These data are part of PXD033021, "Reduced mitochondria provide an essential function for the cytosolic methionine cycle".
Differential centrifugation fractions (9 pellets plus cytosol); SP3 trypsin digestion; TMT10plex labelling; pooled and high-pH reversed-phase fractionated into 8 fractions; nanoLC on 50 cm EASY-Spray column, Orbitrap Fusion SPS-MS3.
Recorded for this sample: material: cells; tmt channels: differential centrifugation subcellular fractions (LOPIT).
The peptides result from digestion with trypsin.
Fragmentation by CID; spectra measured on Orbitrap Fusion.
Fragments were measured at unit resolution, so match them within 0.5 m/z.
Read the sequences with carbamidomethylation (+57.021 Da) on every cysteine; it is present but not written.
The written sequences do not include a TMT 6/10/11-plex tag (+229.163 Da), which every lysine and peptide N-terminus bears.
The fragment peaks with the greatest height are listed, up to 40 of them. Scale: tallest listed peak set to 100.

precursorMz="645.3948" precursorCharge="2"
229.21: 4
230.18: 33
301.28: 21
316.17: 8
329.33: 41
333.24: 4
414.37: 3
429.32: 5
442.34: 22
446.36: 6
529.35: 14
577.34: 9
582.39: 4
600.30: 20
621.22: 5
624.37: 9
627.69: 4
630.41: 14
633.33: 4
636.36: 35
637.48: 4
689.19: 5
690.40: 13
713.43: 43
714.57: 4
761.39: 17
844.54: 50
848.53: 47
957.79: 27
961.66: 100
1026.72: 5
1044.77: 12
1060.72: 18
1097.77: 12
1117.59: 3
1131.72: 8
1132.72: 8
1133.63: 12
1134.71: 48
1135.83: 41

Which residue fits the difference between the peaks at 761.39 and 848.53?
The residue matching the gap of 87.14 is serine (S), residue mass 87.03.

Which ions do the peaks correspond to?
y2-NH3 = 229.21, a1 = 301.28, y3-NH3 = 316.17, b1 = 329.33, y3 = 333.24, a2 = 414.37, y4-NH3 = 429.32, b2 = 442.34, y4 = 446.36, b3 = 529.35, y5 = 577.34, b4-H2O = 582.39, b4 = 600.30, precursor-H2O 2+ = 636.36, y6 = 690.40, b5 = 713.43, b5 isotope = 714.57, y7 = 761.39, b6 = 844.54, y8 = 848.53, b7 = 957.79, y9 = 961.66, b8-H2O = 1026.72, b8 = 1044.77, b9-H2O = 1097.77

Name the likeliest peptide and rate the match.
VLSALMISAR
ID confidence: high

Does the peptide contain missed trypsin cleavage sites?
No missed sites.

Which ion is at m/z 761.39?
That's y7 at m/z 761.39, in other words the last 7 residues (ALMISAR), charge 1+.